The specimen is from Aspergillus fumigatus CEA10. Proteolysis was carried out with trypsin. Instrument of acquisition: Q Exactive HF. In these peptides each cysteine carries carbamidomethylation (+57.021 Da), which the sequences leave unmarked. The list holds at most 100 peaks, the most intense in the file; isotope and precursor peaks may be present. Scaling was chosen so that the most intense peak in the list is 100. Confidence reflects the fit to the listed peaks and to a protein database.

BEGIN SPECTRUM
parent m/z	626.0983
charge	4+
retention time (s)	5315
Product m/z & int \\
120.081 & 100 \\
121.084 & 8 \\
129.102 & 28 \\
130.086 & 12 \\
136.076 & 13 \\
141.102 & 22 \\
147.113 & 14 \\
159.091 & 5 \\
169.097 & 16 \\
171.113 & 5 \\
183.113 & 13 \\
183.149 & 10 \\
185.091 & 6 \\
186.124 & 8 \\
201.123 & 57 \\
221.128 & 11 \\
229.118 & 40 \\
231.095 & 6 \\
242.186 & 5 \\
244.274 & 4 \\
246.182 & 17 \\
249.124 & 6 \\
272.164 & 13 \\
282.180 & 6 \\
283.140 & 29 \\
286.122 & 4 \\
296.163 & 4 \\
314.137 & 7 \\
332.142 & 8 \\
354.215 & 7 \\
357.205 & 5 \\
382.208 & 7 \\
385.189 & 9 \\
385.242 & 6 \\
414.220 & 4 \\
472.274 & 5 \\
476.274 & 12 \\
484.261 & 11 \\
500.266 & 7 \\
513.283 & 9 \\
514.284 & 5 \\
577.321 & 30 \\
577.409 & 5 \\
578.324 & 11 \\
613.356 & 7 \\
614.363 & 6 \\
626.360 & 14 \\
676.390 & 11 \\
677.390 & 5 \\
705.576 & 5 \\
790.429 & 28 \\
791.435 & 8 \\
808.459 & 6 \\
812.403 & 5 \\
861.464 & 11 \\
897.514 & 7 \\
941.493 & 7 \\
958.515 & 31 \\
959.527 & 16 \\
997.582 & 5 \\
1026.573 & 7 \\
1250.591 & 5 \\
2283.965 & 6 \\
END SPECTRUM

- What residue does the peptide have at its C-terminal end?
  Lysine, symbol K.

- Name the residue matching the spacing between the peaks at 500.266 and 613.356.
  For a gap of 113.090, the match is leucine or isoleucine (L/I), with residue mass 113.084.

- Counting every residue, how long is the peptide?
  A total of 24 residues.

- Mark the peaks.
  y1 +K 147.113; y2 +V 246.182; y4 +TE 476.274; y5 +T 577.321; y6 +V 676.390; y7 +N 790.429; y8 +A 861.464; y9 +P 958.515; b2 +VE 229.118; b5 +TGI 500.266; b6 +I 613.356; b10 1026.573; y1-18 129.102; y1-17 130.086; y9-17 941.493; a2 201.123; a5 472.274; int. AP-28 141.102; int. AP 169.097; int. GI 171.113; int. TF-28 221.128; int. IK 242.186; int. TF 249.124; int. PAN 283.140; int. PGM 286.122; int. PANV 382.208; int. PGMV 385.189; int. TGII 385.242; int. KPGM 414.220; int. PGMVV 484.261; imm. F 120.081; imm. F iso1 121.084; y5 iso1 578.324; y6 iso1 677.390; y7 iso1 791.435; y9 iso1 959.527

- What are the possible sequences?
  VETGIIKPGMVVTFAPANVTTEVK
Match probability: 99%